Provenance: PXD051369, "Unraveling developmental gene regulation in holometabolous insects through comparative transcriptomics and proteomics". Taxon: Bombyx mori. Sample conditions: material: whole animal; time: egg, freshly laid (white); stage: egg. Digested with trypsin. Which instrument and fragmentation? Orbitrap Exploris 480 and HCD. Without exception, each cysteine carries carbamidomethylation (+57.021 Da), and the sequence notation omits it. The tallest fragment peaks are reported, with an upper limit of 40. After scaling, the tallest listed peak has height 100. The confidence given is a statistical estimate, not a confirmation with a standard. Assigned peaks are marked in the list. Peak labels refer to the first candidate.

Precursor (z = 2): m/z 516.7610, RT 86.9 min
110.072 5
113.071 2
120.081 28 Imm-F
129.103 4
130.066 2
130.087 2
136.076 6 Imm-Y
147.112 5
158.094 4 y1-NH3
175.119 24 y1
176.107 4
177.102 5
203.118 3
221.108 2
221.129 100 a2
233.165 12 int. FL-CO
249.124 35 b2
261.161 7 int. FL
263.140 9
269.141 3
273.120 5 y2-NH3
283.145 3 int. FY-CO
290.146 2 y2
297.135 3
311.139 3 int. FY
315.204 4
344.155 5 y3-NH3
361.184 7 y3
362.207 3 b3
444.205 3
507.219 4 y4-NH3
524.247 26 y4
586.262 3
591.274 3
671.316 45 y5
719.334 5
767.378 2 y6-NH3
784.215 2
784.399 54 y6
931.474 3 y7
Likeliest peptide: TFLFYADR - almost certain, 99%
Modifications: none
Formula: C50H69N11O13
Calculated mass: 1031.5076 Da
Share of listed intensity explained: 85%
Bond coverage: 7 of 7
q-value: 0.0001
Observed mass: 1031.507 Da
Order not fixed by the main ion series: none